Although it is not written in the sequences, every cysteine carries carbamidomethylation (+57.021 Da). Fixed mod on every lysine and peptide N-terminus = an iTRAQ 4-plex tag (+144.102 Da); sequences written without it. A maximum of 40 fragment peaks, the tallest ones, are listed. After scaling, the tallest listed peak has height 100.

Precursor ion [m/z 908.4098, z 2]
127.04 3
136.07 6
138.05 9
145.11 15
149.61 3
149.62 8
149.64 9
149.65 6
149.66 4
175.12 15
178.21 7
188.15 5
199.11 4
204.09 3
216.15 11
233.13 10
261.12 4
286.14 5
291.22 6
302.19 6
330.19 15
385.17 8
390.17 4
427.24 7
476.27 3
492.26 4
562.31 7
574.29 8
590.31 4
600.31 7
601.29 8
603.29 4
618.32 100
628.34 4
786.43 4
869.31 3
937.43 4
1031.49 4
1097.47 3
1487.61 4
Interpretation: ANPYECGFDPTSSAR
Certainty: 99%
Mods: only the fixed ones
Bond coverage: 8 of 14
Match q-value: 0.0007
Neutral mass: 1814.805 Da
Order not fixed by the main ion series: G7-D9, P10-A14
What each peak is:
136.07: immonium Y
145.11: cleaved tag
175.12: y1
188.15: a1
199.11: internal PT
216.15: b1
233.13: internal PY-CO
261.12: internal PY
286.14: internal PTS
302.19: a2
330.19: b2
390.17: internal PYE
427.24: b3
562.31: a4
590.31: b4
600.31: y6-H2O
601.29: y6-NH3
618.32: y6
937.43: y9
1097.47: y10

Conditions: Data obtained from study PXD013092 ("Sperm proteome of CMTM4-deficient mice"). Sampled organism(s): Mus musculus. Recorded for this sample: material: sperm; itraq mix: Cmtm4 knockout and wild type. The peptides result from digestion with trypsin. Which instrument? Q Exactive.